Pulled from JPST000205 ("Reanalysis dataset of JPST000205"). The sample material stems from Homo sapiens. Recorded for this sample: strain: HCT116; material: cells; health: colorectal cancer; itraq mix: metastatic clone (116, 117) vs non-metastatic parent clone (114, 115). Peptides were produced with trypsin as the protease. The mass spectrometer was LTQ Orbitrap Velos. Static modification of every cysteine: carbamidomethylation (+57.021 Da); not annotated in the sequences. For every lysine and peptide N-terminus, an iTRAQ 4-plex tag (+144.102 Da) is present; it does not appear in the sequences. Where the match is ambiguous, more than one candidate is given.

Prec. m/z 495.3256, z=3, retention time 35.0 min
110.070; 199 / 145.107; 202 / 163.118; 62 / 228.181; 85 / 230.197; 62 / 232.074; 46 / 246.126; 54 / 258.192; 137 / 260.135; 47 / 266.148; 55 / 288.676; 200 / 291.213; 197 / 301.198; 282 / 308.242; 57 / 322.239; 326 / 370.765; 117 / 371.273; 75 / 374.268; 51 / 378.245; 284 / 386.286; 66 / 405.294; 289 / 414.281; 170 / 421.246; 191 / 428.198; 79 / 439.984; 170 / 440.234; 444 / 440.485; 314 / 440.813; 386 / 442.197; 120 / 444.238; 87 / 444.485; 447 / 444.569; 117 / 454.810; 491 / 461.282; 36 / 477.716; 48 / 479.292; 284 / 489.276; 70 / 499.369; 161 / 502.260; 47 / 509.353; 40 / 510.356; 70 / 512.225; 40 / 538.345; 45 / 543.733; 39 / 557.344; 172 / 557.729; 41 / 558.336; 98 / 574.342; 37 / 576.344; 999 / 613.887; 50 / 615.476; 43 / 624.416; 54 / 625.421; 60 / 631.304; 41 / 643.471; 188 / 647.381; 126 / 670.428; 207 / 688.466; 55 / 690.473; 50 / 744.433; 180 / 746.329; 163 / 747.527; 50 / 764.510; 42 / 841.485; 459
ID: LIKPPAPTSK (0.99)
Theoretical neutral mass: 1482.9499 Da
Cleavages seen: 9 of 9
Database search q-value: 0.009
Observed mass: 1482.955 Da
Ions assigned: y1 +K (291.213), y2 +S (378.245), y3 +T (479.292), y4 +P (576.344), y4^2 (288.676), y5 +A (647.381), y6 +P (744.433), y7 +P (841.485), y7^2 (421.246), y8^2 +K (557.344), y9^2 +I (613.887), b1 +L (258.192), b2 +I (371.273), b3 +K (643.471), b3^2 (322.239), b4^2 +P (370.765), b6^2 +PA (454.810), y3-H2O (461.282), y4-H2O (558.336), a1 (230.197), a3 (615.476), internal PPA (266.148), internal IK (386.286), internal KPPA (538.345), cleaved tag (145.107)